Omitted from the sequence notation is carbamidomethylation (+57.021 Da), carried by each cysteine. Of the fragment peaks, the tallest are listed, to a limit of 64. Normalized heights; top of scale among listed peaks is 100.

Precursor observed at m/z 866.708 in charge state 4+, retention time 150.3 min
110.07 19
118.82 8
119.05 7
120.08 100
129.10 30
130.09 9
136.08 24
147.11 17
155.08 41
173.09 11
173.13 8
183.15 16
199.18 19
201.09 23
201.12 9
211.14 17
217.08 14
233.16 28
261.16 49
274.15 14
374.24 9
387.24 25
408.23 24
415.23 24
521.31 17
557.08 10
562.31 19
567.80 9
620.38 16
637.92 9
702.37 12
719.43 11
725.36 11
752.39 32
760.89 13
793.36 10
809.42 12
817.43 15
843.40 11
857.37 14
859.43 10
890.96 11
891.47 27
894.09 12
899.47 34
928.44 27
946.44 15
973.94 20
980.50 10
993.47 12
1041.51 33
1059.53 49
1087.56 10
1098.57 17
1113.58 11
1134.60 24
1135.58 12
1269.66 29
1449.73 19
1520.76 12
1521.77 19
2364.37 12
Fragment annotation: 120.08 [imm. F], 1059.53 [b9+], 261.16 [y2+], 155.08 [internal PG], 1041.51 [b9-H2O+], 752.39 [y13-NH3++], 129.10 [y1-H2O+], 1269.66 [b11+], 928.44 [b8-H2O+], 408.23 [y3+], 415.23 [internal LPGF], 136.08 [imm. Y], 1134.60 [y9+], 201.09 [b2+], 110.07 [imm. H], 562.31 [internal PGFIF], 1521.77 [y13+ 13C], 1449.73 [y12+], 521.31 [y4+], 211.14 [internal LP], 147.11 [y1+], 183.15 [internal LP-CO], 620.38 [y5+], 817.43 [y14++], 946.44 [b8+], 760.89 [y13++], 1520.76 [y13+], 719.43 [y6+], 890.96 [y15++], 173.09 [a2+], 725.36 [y12++], 374.24 [internal IFL], 567.80 [y9++], 130.09 [y1-NH3+]
Assignment: EALFYNHALPLPGFIFLASDIYDHVVLFNK (very strong)
Mods: none
Elemental formula: C169H243N37O42
Theoretical neutral mass: 3462.8016 Da
Bond coverage: 15 of 29
Protein match: Nucleotide sugar transporter SLC35B4 (Slc35b4, Q8CIA5)
Position in protein: 194-223
Organism: Mus musculus
Neutral mass: 3462.803 Da

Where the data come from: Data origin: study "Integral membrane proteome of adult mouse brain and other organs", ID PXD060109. The sample derives from Mus musculus. Sample conditions: genotype: wild type; material: bladder; extract: integral membrane fraction (carbonate-extracted); time: adult. enzyme=trypsin.